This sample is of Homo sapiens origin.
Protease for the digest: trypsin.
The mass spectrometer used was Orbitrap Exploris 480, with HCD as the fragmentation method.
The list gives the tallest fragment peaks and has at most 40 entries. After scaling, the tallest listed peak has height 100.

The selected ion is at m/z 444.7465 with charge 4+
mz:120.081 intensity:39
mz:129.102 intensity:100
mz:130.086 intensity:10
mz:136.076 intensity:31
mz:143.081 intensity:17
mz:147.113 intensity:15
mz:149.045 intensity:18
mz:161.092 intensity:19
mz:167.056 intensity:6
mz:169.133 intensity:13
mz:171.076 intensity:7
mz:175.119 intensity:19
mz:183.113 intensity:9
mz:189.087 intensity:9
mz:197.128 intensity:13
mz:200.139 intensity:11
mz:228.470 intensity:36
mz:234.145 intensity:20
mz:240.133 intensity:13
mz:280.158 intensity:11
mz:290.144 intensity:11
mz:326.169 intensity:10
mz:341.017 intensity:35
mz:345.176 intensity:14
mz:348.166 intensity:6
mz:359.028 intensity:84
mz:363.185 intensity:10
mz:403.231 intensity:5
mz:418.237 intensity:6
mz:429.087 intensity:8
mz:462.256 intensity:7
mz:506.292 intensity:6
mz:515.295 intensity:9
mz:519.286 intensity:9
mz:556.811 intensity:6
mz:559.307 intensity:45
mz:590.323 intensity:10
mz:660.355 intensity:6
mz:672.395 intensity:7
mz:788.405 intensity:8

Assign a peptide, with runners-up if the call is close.
STEFRNIQKLPVESK
Probability: 99%

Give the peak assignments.
120.081 (immonium F); 129.102 (y1-H2O); 130.086 (y1-NH3); 147.113 (y1); 161.092 (a2); 171.076 (b2-H2O); 189.087 (b2); 234.145 (y2); 280.158 (y5^2); 326.169 (internal PVE); 345.176 (y3-H2O); 363.185 (y3); 462.256 (y4); 559.307 (y5); 672.395 (y6)